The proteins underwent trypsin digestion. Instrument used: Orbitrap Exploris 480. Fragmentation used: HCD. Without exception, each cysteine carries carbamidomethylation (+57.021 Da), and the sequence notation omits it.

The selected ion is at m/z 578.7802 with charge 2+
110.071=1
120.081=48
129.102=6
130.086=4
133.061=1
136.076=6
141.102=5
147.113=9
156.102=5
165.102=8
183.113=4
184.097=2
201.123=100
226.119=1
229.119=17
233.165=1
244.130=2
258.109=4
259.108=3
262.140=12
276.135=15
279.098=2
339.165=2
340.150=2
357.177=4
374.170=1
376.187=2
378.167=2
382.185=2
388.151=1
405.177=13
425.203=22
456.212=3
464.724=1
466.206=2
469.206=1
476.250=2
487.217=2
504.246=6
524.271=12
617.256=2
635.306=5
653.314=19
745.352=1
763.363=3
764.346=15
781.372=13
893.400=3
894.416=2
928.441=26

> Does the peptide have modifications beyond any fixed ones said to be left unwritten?
No modification to report.

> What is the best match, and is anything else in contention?
  DIFQEVYDK: confident, 99%

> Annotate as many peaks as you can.
120.081 (imm(F)), 129.102 (y1-H2O), 130.086 (y1-NH3), 136.076 (imm(Y)), 147.113 (y1), 201.123 (a2), 229.119 (b2), 244.130 (y2-H2O), 258.109 (int. QE), 262.140 (y2), 276.135 (int. FQ), 279.098 (int. YD), 339.165 (int. QEV-H2O), 357.177 (int. QEV), 376.187 (b3), 378.167 (int. VYD), 382.185 (y6-H2O^2), 405.177 (int. FQE), 425.203 (y3), 456.212 (y7-NH3^2), 464.724 (y7^2), 476.250 (a4), 487.217 (b4-NH3), 504.246 (b4), 524.271 (y4), 635.306 (y5-H2O), 653.314 (y5), 763.363 (y6-H2O), 764.346 (y6-NH3), 781.372 (y6), 928.441 (y7)

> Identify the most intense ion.
m/z 201.123: a2, the first 2 residues (DI), charge 1+, minus CO.